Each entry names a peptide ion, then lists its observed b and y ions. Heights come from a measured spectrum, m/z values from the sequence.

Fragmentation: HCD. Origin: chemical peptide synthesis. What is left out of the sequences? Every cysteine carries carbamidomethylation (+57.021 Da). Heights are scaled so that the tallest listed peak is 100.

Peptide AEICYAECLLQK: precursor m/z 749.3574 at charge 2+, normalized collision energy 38
147.113   85 (y1+)
201.087   100 (b2+)
275.171   19 (y2+)
314.171   20 (b3+)
388.255   20 (y3+)
474.202   15 (b4+)
501.340   16 (y4+)
637.265   14 (b5+)
661.370   37 (y5+)
790.413   31 (y6+)
861.450   48 (y7+)
1024.513   40 (y8+)
1184.544   24 (y9+)

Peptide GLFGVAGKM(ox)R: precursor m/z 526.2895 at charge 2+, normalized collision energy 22
171.113   5 (b2+)
175.119   4 (y1+)
318.181   9 (b3+)
322.154   5 (y2+)
367.703   25 (y7++)
375.203   15 (b4+)
441.237   100 (y8++)
450.249   2 (y3+)
474.271   20 (b5+)
497.779   7 (y9++)
507.271   35 (y4+)
545.308   13 (b6+)
578.308   65 (y5+)
602.330   2 (b7+)
677.376   12 (y6+)
730.425   2 (b8+)
734.398   34 (y7+)
881.466   14 (y8+)

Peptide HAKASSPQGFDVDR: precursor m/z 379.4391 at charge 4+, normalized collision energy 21
113.071   1 (b3+++)
175.119   17 (y1+)
195.111   5 (y3++)
209.103   6 (b2+)
252.624   3 (y4++)
269.808   6 (b8+++)
288.816   5 (b9+++)
290.146   29 (y2+)
291.653   2 (b6++)
326.158   5 (y5++)
340.180   6 (b7++)
389.214   48 (y3+)
404.209   20 (b8++)
432.720   66 (b9++)
504.241   100 (y4+)
506.254   12 (b10++)
563.767   18 (b11++)
582.299   2 (b6+)
651.310   7 (y5+)
708.331   9 (y6+)

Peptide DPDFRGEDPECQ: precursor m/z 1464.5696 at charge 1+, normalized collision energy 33
213.087   1 (b2+)
307.107   3 (y2+)
328.114   2 (b3+)
475.182   2 (b4+)
533.202   8 (y4+)
631.283   4 (b5+)
648.229   1 (y5+)
817.348   100 (b7+)
932.374   92 (b8+)
1137.463   43 (y9+)
1158.470   3 (b10+)
1252.490   4 (y10+)
1349.543   46 (y11+)

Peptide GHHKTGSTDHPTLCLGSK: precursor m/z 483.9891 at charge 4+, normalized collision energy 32
147.113   37 (y1+)
195.088   69 (b2+)
230.624   20 (b4++)
234.145   8 (y2+)
281.148   15 (b5++)
291.166   21 (y3+)
332.147   8 (b3+)
353.497   8 (b10+++)
404.250   9 (y4+)
419.530   4 (b12+++)
438.236   100 (y8++)
460.242   13 (b4+)
461.212   19 (b9++)
506.766   12 (y9++)
529.742   42 (b10++)
548.263   6 (b15+++)
564.279   33 (y10++)
564.281   33 (y5+)
580.290   53 (y16+++)
658.319   11 (y12++)
677.365   35 (y6+)
685.334   10 (b13++)
686.830   22 (y13++)
737.354   15 (y14++)
765.349   14 (b14++)
778.413   29 (y7+)
875.466   25 (y8+)
921.417   7 (b9+)

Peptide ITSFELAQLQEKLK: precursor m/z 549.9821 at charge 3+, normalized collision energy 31
147.113   10 (y1+)
215.139   33 (b2+)
260.197   9 (y2+)
379.742   1 (y6++)
388.292   9 (y3+)
443.771   1 (y7++)
449.239   1 (b4+)
479.290   6 (y8++)
517.334   10 (y4+)
535.832   14 (y9++)
578.282   6 (b5+)
600.353   20 (y10++)
645.393   16 (y5+)
673.888   24 (y11++)
691.366   1 (b6+)
717.404   100 (y12++)
758.477   22 (y6+)
762.403   1 (b7+)
767.927   83 (y13++)
886.536   21 (y7+)
890.462   2 (b8+)
957.573   40 (y8+)
1070.657   19 (y9+)
1199.699   12 (y10+)
1346.768   2 (y11+)
1388.742   2 (b12+)

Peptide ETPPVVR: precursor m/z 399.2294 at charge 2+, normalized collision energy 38
175.119   30 (y1+)
231.098   3 (b2+)
235.658   24 (y4++)
274.187   8 (y2+)
284.184   21 (y5++)
373.256   12 (y3+)
470.309   100 (y4+)
567.361   41 (y5+)

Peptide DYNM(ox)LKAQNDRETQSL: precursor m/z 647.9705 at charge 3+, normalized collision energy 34
132.102   87 (y1+)
219.134   100 (y2+)
279.098   27 (b2+)
393.140   40 (b3+)
540.176   33 (b4+)
645.326   11 (y11++)
653.260   7 (b5+)
683.314   9 (b11++)
701.868   10 (y12++)
733.384   9 (y6+)
747.836   5 (b12++)
775.386   12 (y13++)
781.355   3 (b6+)
798.360   15 (b13++)
832.407   17 (y14++)
848.411   13 (y7+)
852.392   4 (b7+)
862.389   15 (b14++)
905.905   4 (b15++)
962.454   15 (y8+)
980.451   4 (b8+)
1090.512   8 (y9+)
1161.549   18 (y10+)
1289.644   4 (y11+)

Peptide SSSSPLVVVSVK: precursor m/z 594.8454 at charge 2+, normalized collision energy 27
147.113   5 (y1+)
175.071   53 (b2+)
246.181   2 (y2+)
262.103   6 (b3+)
333.213   16 (y3+)
349.135   9 (b4+)
372.255   1 (y7++)
420.781   100 (y8++)
432.282   14 (y4+)
446.188   1 (b5+)
464.297   16 (y9++)
507.813   2 (y10++)
531.350   23 (y5+)
551.329   1 (y11++)
559.272   1 (b6+)
630.419   16 (y6+)
658.341   2 (b7+)
743.503   11 (y7+)
757.409   1 (b8+)
840.555   97 (y8+)
856.477   1 (b9+)
927.587   20 (y9+)
943.509   1 (b10+)
1014.619   34 (y10+)
1101.651   1 (y11+)

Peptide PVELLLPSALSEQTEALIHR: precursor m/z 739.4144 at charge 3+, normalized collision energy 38
175.119   39 (y1+)
197.128   65 (b2+)
312.178   32 (y2+)
326.171   100 (b3+)
425.262   31 (y3+)
439.255   77 (b4+)
538.346   20 (y4+)
552.339   56 (b5+)
609.383   44 (y5+)
665.423   38 (b6+)
738.426   37 (y6+)
776.410   17 (y14++)
839.473   49 (y7+)
920.545   4 (b9+)
967.532   41 (y8+)
1096.575   24 (y9+)
1183.607   64 (y10+)
1296.691   17 (y11+)
1367.728   8 (y12+)
1454.760   10 (y13+)
1551.812   26 (y14+)

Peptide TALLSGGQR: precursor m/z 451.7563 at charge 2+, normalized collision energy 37
173.092   71 (b2+)
175.119   22 (y1+)
286.176   17 (b3+)
360.199   4 (y3+)
417.220   24 (y4+)
504.252   100 (y5+)
617.337   65 (y6+)
730.421   34 (y7+)
801.458   4 (y8+)

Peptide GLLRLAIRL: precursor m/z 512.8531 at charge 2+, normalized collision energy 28
132.102   45 (y1+)
171.113   20 (b2+)
284.197   13 (b3+)
288.203   11 (y2+)
312.713   6 (b6++)
401.287   10 (y3+)
427.800   8 (y7++)
440.298   24 (b4+)
447.306   100 (b8++)
472.324   36 (y4+)
585.408   58 (y5+)
624.419   29 (b6+)
737.503   45 (b7+)